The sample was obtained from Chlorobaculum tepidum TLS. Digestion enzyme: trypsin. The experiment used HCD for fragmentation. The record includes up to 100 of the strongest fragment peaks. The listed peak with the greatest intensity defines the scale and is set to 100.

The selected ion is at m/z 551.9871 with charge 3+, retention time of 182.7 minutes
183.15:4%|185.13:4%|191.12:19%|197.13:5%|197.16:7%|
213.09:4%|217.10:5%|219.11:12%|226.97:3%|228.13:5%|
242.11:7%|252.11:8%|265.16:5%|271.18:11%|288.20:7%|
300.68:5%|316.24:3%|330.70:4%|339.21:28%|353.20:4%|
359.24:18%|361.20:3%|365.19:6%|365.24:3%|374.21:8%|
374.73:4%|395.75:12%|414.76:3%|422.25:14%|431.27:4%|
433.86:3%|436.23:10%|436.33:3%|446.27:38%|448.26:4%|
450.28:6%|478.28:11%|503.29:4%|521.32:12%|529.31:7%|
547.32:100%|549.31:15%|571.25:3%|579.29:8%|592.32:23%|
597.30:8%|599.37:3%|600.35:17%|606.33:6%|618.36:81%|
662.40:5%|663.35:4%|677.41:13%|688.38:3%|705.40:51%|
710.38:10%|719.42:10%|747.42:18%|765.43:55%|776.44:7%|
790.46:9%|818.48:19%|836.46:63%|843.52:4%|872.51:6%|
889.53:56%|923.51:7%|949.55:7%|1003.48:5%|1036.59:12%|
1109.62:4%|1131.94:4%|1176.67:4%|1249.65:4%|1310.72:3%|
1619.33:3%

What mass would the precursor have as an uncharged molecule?
1652.939 Da; that is (m/z − 1.00728) times 3.

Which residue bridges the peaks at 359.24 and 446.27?
The residue matching the gap of 87.03 is serine (S), residue mass 87.03.

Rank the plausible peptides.
GVALHNILAFATSAIR
Posterior probability: 0.99
Alternatives: none found

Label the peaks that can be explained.
288.20 (y(2)) | 359.24 (y(3)) | 446.27 (y(4)) | 547.32 (y(5)) | 618.36 (y(6)) | 765.43 (y(7)) | 836.46 (y(8)) | 949.55 (y(9)) | 1176.67 (y(11)) | 228.13 (b(3)) | 478.28 (b(5)) | 592.32 (b(6)) | 705.40 (b(7)) | 353.20 (b(7)++) | 889.53 (b(9)) | 1036.59 (b(10)) | 271.18 (y(2)-NH3) | 529.31 (y(5)-H2O) | 265.16 (y(5)-H2O++) | 600.35 (y(6)-H2O) | 300.68 (y(6)-H2O++) | 747.42 (y(7)-H2O) | 374.21 (y(7)-H2O++) | 688.38 (b(7)-NH3) | 872.51 (b(9)-NH3) | 450.28 (a(5)) | 677.41 (a(7)) | 185.13 (internal AL) | 191.12 (internal AF-CO) | 219.11 (internal AF) | 252.11 (internal HN) | 365.19 (internal LHN) | 436.23 (internal ALHN)